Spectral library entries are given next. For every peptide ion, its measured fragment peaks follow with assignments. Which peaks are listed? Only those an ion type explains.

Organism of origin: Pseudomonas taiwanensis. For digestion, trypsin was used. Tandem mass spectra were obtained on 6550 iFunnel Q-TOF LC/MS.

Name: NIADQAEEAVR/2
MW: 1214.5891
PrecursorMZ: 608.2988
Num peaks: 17
72.080 5 imm V
86.096 15 imm L/I
88.040 6 imm D
101.072 7 imm Q
175.121 8 y1
185.127 4 internal-IA
200.139 100 a2
228.133 44 b2
274.182 5 y2
299.170 7 b3
414.197 8 b4
459.221 6 y8++
603.303 8 y5
674.345 7 y6
802.405 9 y7
917.434 15 y8
988.471 42 y9
Est. probability: 99%

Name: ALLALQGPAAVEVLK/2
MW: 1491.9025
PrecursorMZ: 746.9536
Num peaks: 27
70.065 9 imm P
72.081 14 imm V
86.096 57 imm L/I
101.070 8 imm Q
102.055 12 imm E
147.114 19 y1
157.132 20 a2
185.128 71 b2
242.150 11 internal-LQ
260.196 17 y2
298.212 87 b3
313.187 8 internal-ALQ
341.256 24 y3-H2O
369.250 98 b4
454.338 16 a5
482.331 47 b5
488.310 17 y4
562.836 8 y11++
610.392 22 b6
654.896 17 y13++
667.409 13 b7
826.504 39 y8
883.522 100 y9
994.560 17 y10-NH3
1011.581 48 y10
1124.668 21 y11
1195.709 12 y12
Est. probability: 99%

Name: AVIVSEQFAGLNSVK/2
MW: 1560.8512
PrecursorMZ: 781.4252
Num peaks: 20
72.081 13 imm V
86.096 46 imm L/I
143.116 16 a2
147.112 27 y1
171.112 57 b2
284.197 100 b3
355.271 30 a4
383.267 25 b4
430.234 14 y4-NH3
447.260 12 y4
617.367 16 y6
688.401 21 y7
696.387 14 y13++
727.396 14 b7
772.925 14 p-NH3++
835.464 15 y8
963.525 17 y9
1092.578 13 y10
1179.604 35 y11
1278.674 12 y12
Est. probability: 99%

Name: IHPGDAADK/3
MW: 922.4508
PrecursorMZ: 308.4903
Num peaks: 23
70.065 52 imm P
86.096 100 imm L/I
88.040 9 imm D
110.072 26 imm H
129.102 35 y1-H2O
130.087 33 y1-NH3
147.112 61 y1
167.091 10 y3++
202.610 13 y4++
251.151 69 b2
251.627 11 b5-H2O++
260.629 9 b5++
262.139 64 y2
270.110 17 internal-PGD
302.488 11 p-H2O+++
333.177 54 y3
337.161 14 y7++
404.212 21 y4
405.225 16 b4
405.690 19 y8++
407.167 14 internal-HPGD
520.252 36 b5
591.291 11 b6
Est. probability: 99%

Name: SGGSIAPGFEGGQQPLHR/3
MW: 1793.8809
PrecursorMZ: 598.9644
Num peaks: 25
70.065 22 imm P
86.096 23 imm L/I
101.070 11 imm Q
117.066 8 a2
120.081 14 imm F
145.061 28 b2
155.081 10 internal-PG
175.120 17 y1
202.081 15 b3
271.104 31 b4-H2O
289.114 27 b4
302.150 6 internal-PGF
312.180 9 y2
384.186 18 b5-H2O
402.199 18 b5
431.192 8 internal-PGFE
455.220 7 b6-H2O
522.316 11 y4
592.966 6 p-H2O+++
661.833 100 y12++
688.345 8 y13-H2O++
697.351 60 y13++
892.474 15 y8
1021.510 9 y9
1225.601 6 y11
Est. probability: 99%

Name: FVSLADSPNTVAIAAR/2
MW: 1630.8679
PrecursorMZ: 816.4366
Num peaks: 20
120.080 60 imm F
173.127 32 internal-SL-CO
175.118 26 y1
201.122 45 internal-SL
247.144 63 b2
316.163 42 b3-H2O
317.193 34 y3
334.176 47 b3
429.247 36 b4-H2O
430.278 14 y4
447.256 21 b4
501.312 34 y5
633.323 20 b6
702.345 21 b7-H2O
912.524 100 y9
999.556 42 y10
1000.564 49 y10 isotope
1114.585 44 y11
1115.587 46 y11 isotope
1185.625 57 y12
Est. probability: 99%